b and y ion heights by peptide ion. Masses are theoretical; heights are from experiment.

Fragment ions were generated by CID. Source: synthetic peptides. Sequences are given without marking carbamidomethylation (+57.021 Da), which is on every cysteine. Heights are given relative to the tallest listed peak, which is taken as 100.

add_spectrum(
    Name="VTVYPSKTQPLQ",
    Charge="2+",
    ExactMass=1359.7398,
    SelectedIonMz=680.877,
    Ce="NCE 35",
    mz=np.array([260.160, 300.192, 357.213, 449.753, 463.255, 485.272, 531.285, 551.301, 560.308, 580.819, 586.320, 607.843, 631.343, 647.340, 714.414, 775.435, 801.446, 876.483, 898.499, 1004.541, 1061.563, 1101.594, 1160.631, 1214.678]),
    rel_int=np.array([2, 4, 16, 13, 15, 2, 17, 4, 2, 14, 2, 13, 7, 2, 2, 2, 4, 2, 100, 34, 14, 1, 4, 19]),
    ann=["y2", "b3", "y3", "y8 2+", "b4", "y4", "y9 2+", "b10 2+", "b5", "y10 2+", "y5", "b11 2+", "y11 2+", "b6", "y6", "b7", "y7", "b8", "y8", "b9", "y9", "b10", "y10", "b11"]
)

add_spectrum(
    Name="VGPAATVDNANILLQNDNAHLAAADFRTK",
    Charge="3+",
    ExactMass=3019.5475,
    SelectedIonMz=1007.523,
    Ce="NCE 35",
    mz=np.array([325.187, 369.201, 396.224, 497.272, 551.330, 565.309, 596.340, 657.849, 666.357, 711.367, 715.363, 737.394, 772.384, 808.431, 836.414, 879.468, 892.956, 896.447, 992.552, 1063.061, 1071.551, 1098.580, 1107.069, 1123.574, 1129.611, 1142.588, 1155.601, 1178.106, 1213.115, 1235.620, 1313.173, 1314.691, 1348.691, 1349.742, 1384.210, 1429.718, 1461.247]),
    rel_int=np.array([3, 1, 8, 3, 19, 3, 4, 11, 4, 4, 3, 5, 9, 7, 7, 9, 18, 3, 7, 15, 4, 14, 4, 3, 3, 1, 30, 1, 76, 23, 100, 95, 46, 42, 8, 1, 4]),
    ann=["b4", "y6 2+", "b5", "b6", "y4", "y10 2+", "b7", "y12 2+", "y5", "b8", "y13 2+", "y6", "y14 2+", "y7", "y15 2+", "y8", "y16 2+", "b10", "y9", "y19 2+", "b21 2+", "y20 2+", "b22 2+", "b12", "y10", "b23 2+", "y21 2+", "b24 2+", "y22 2+", "b25 2+", "y24 2+", "y12", "y25 2+", "b14", "y26 2+", "y13", "y28 2+"]
)

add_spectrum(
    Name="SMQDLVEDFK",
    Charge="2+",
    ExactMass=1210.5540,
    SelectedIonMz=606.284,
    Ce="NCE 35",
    mz=np.array([219.080, 294.181, 319.163, 347.138, 375.705, 409.208, 433.219, 462.165, 497.248, 538.251, 562.768, 575.249, 637.319, 674.318, 750.403, 803.360, 865.430, 918.387, 993.489, 1065.456]),
    rel_int=np.array([17, 20, 5, 34, 10, 34, 2, 17, 100, 76, 24, 56, 66, 44, 22, 17, 63, 12, 71, 15]),
    ann=["b2", "y2", "y5 2+", "b3", "y6 2+", "y3", "y7 2+", "b4", "y8 2+", "y4", "y9 2+", "b5", "y5", "b6", "y6", "b7", "y7", "b8", "y8", "b9"]
)

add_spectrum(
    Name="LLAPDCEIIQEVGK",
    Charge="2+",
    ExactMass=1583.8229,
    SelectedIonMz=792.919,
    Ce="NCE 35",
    mz=np.array([227.175, 298.213, 303.203, 432.245, 560.304, 644.316, 670.323, 673.388, 679.835, 736.377, 786.472, 912.450, 915.515, 1025.534, 1075.545, 1153.592, 1190.572, 1282.635, 1287.625, 1358.662, 1381.703]),
    rel_int=np.array([1, 3, 2, 2, 5, 100, 1, 6, 78, 1, 1, 3, 2, 3, 4, 2, 2, 1, 22, 6, 4]),
    ann=["b2", "b3", "y3", "y4", "y5", "y11 2+", "b6", "y6", "y12 2+", "y13 2+", "y7", "b8", "y8", "b9", "y9", "b10", "y10", "b11", "y11", "y12", "b12"]
)

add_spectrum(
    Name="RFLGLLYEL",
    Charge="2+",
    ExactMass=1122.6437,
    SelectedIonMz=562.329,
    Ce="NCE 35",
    mz=np.array([261.145, 294.187, 304.177, 417.261, 424.208, 432.261, 474.282, 496.782, 537.292, 587.366, 700.450, 707.397, 820.482, 863.514, 992.556]),
    rel_int=np.array([11, 2, 1, 4, 23, 17, 2, 100, 20, 29, 42, 2, 2, 41, 26]),
    ann=["y2", "b5 2+", "b2", "b3", "y3", "b7 2+", "b4", "b8 2+", "y4", "b5", "b6", "y6", "y7", "b7", "b8"]
)

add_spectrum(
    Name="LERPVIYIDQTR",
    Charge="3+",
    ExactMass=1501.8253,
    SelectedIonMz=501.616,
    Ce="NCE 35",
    mz=np.array([175.119, 243.134, 260.130, 276.167, 298.182, 316.672, 354.724, 398.203, 404.225, 436.255, 454.745, 492.797, 519.252, 550.311, 595.356, 614.340, 630.857, 632.336, 664.864, 695.378, 708.440, 795.400, 871.504, 984.588]),
    rel_int=np.array([2, 2, 3, 8, 3, 28, 29, 72, 17, 71, 7, 73, 100, 12, 21, 18, 8, 58, 6, 4, 56, 28, 35, 2]),
    ann=["y1", "b2", "y4 2+", "y2", "b5 2+", "y5 2+", "b6 2+", "y6 2+", "y3", "b7 2+", "y7 2+", "b8 2+", "y4", "b9 2+", "b5", "b10 2+", "y10 2+", "y5", "b11 2+", "y11 2+", "b6", "y6", "b7", "b8"]
)

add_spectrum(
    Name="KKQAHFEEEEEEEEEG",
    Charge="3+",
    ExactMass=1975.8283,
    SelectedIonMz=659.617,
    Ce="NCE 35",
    mz=np.array([205.082, 370.714, 499.756, 564.278, 592.210, 628.799, 693.320, 757.842, 822.363, 886.884, 951.405]),
    rel_int=np.array([1, 3, 1, 1, 27, 22, 8, 22, 47, 100, 10]),
    ann=["y2", "b6 2+", "b8 2+", "b9 2+", "y5", "b10 2+", "b11 2+", "b12 2+", "b13 2+", "b14 2+", "b15 2+"]
)